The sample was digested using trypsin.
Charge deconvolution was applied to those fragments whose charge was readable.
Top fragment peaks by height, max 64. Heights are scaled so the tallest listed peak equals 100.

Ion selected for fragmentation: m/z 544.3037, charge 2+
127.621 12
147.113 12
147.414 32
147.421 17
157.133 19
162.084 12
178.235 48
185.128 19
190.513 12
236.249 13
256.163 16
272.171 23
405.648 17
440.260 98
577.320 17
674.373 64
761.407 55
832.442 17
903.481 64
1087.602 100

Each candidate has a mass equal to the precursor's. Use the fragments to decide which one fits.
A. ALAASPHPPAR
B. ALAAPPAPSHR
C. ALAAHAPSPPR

A, that is, ALAASPHPPAR. Ion matches (b and y): 8 for A, 5 for B and 6 for C.

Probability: 0.99
Peak assignments: a2 (157.133) | b2 (185.128) | b3 (256.163) | y4 (440.260) | y5 (577.320) | y6 (674.373) | y7 (761.407) | y8 (832.442) | y9 (903.481) | p (1087.602)